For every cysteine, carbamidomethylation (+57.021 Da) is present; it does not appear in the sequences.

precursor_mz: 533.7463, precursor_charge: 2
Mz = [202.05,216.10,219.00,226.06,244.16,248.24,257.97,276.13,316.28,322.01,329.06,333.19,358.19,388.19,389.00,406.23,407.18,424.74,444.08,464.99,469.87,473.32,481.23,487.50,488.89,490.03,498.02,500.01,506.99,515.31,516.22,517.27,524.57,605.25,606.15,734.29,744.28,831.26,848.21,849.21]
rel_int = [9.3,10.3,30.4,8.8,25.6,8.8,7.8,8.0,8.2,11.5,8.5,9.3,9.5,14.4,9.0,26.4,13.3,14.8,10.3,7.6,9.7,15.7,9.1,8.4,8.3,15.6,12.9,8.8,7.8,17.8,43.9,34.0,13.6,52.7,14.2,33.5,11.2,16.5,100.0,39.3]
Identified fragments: 248.24 [y2 +TK] | 406.23 [y4 +GT] | 605.25 [y6 +AQ] | 734.29 [y7 +E] | 848.21 [y8 +N] | 424.74 [y8^2] | 219.00 [b2 +SM] | 333.19 [b3 +N] | 388.19 [y4-H2O] | 444.08 [b4-H2O] | 524.57 [parent-H2O^2] | 606.15 [y6 13C] | 849.21 [y8 13C]
Suggested sequence: SMNEAQGTTK
Est. probability: 99%
Elemental formula: C41H71N13O18S
Calculated mass: 1065.4761 Da
Explained intensity: 51%
Bonds covered: 5 of 9
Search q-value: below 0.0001
Species: Bacillus subtilis

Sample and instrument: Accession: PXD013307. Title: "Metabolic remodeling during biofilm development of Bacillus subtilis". The biological source of the sample is Bacillus subtilis subsp. subtilis NCIB 3610 = ATCC 6051 = DSM 10. The sample: strain: NCIB 3610; material: pellicle biofilm cells; time: 28 h. The protease here was trypsin. Fragmentation technique: HCD. Expect fragment mass errors of up to 0.5 m/z.